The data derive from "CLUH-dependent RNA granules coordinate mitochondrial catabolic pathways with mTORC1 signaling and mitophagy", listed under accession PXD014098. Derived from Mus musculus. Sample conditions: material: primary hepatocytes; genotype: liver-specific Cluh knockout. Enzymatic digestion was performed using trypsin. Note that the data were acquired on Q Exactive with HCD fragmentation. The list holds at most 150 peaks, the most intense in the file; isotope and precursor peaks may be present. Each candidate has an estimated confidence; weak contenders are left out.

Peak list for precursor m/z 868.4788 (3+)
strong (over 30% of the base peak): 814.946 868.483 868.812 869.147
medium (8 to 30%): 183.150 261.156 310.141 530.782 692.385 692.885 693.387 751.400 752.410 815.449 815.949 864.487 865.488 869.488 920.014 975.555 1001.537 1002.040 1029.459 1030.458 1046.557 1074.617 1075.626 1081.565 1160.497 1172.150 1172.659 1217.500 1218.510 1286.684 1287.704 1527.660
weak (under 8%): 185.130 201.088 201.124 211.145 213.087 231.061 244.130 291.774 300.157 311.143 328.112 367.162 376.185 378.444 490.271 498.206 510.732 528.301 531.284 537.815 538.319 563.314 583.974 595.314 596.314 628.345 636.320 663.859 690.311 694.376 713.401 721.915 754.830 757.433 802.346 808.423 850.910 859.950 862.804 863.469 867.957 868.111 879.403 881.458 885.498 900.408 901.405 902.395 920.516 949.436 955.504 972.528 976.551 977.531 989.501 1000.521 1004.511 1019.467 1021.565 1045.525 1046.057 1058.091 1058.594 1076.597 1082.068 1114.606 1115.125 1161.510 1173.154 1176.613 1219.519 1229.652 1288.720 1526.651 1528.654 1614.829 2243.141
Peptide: SRLVREGFDVGIIADPLYILDNK
Match probability: 90%
Modified residues: none
Error: +1.0 ppm
Intensity explained: 49%
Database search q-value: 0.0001
Protein: Long-chain fatty acid transport protein 5 (Slc27a5, Q4LDG0)
Species: Mus musculus
Measured neutral mass: 2602.415 Da
Annotated peaks: 261.156 [y2]; 376.185 [y3]; 975.555 [y8]; 530.782 [b9 2+]; 721.915 [b13 2+]; 757.433 [b14 2+]; 814.946 [b15 2+]; 863.469 [b16 2+]; 920.014 [b17 2+]; 1001.537 [b18 2+]; 1058.091 [b19 2+]; 1172.150 [b21 2+]; 244.130 [y2-NH3]; 713.401 [b13-NH3 2+]; 862.804 [p-NH3 3+]; 868.483 [p 3+]; 300.157 [internal-IAD]; 531.284 [b9 2+ isotope]; 815.449 [b15 2+ isotope]; 815.949 [b15 2+ 2nd isotope]; 868.812 [p 3+ isotope]; 869.147 [p 3+ 2nd isotope]; 869.488 [p 3+ 3rd isotope]; 920.516 [b17 2+ isotope]; 976.551 [y8 isotope]; 1002.040 [b18 2+ isotope]; 1058.594 [b19 2+ isotope]; 1172.659 [b21 2+ isotope]; 1173.154 [b21 2+ 2nd isotope]